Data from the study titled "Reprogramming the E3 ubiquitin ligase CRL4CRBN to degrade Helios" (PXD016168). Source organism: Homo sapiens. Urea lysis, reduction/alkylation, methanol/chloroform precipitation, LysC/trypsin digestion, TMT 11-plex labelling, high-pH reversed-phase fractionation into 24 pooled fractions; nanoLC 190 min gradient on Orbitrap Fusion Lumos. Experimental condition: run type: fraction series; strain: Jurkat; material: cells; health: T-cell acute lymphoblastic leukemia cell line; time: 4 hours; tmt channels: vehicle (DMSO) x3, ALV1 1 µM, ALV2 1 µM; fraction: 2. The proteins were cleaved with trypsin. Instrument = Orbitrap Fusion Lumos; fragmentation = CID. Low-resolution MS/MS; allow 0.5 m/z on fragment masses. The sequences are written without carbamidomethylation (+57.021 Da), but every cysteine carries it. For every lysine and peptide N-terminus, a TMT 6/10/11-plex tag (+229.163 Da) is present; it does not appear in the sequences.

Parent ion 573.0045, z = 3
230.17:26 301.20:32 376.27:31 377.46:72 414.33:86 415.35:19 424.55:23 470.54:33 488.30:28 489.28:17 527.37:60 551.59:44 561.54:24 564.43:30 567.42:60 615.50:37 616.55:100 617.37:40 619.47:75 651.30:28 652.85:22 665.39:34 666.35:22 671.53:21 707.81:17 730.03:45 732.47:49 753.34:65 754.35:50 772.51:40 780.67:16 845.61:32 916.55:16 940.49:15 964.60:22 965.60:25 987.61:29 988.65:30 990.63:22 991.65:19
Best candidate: ALPPGLSVHQALER [high]
Mods: only the fixed ones
Intensity explained: 34%
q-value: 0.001
Taxon: Homo sapiens
Precursor neutral mass: 1715.992 Da
Peak identities: 414.33 [b2] | 753.34 [y6] | 551.59 [b9 2+] | 615.50 [b10 2+] | 665.39 [b5] | 470.54 [y8 2+] | 301.20 [b1] | 488.30 [y4] | 651.30 [b11 2+] | 424.55 [b7-H2O 2+] | 652.85 [y12 2+] | 964.60 [b8] | 415.35 [b2 isotope] | 707.81 [b12 2+]